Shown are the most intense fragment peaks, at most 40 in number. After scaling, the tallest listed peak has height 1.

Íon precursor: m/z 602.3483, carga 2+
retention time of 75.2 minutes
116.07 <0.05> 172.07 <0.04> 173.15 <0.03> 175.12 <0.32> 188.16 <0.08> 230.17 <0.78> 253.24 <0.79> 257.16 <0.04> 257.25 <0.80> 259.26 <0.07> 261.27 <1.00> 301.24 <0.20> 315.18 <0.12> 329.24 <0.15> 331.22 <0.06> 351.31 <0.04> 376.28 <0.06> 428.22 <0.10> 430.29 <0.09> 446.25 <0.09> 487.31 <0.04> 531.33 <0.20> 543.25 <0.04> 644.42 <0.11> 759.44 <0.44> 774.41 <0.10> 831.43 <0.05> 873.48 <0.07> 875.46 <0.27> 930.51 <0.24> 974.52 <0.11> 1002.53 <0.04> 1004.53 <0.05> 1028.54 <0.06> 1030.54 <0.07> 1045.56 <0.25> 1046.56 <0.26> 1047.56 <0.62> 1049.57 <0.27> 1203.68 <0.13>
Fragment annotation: {"175.12": "y1", "230.17": "cleaved tag", "257.16": "y2-NH3", "301.24": "a1", "329.24": "b1", "428.22": "y4-NH3", "430.29": "b2", "531.33": "b3", "543.25": "y5-NH3", "644.42": "b4", "759.44": "b5", "774.41": "y7", "873.48": "b6", "875.46": "y8", "930.51": "b7"}
Best match: (tmt)-VTTLDNGVR
Confidence: 0.99
Lower-ranked matches: -
Formula: C48[13C]4H91N14[15N]O17; Precursor error: -0.1 ppm; Protein's organism: Mytilus galloprovincialis

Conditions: Biological source: Mytilus galloprovincialis. Sample conditions: run type: fraction series; material: gills; mixed conditions: control, solvent control (acetone) and TDCPP 10 µg/L at 7 and 28 days; extract: high pH reversed-phase peptide fraction; fraction: fraction 4. Proteolytic enzyme: trypsin. The instrument in this experiment was LTQ Orbitrap Elite.